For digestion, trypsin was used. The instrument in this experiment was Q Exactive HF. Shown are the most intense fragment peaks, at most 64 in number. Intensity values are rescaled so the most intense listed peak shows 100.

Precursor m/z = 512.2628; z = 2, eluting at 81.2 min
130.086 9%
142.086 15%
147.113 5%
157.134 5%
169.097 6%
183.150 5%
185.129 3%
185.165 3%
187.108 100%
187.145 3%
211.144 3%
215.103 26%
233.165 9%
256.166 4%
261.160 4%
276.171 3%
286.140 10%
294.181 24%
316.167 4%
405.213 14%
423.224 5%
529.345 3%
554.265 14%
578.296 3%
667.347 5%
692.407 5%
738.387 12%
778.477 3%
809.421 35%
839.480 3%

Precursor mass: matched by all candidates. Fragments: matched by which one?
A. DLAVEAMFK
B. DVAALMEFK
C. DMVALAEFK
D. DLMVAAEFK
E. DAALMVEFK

B, which is DVAALMEFK. In terms of matched b and y ions, the counts are 2 for A, 10 for B, 3 for C, 3 for D and 3 for E.

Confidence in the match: firm
Interpreted peaks:
- y1-NH3, 130.086
- y1, 147.113
- int(AL-CO), 157.134
- int(AL), 185.129
- a2, 187.108
- b2, 215.103
- int(AAL), 256.166
- y2-H2O, 276.171
- b3, 286.140
- y2, 294.181
- int(ALM), 316.167
- y7 2+, 405.213
- y3, 423.224
- y4, 554.265
- y5, 667.347
- y6, 738.387
- y7, 809.421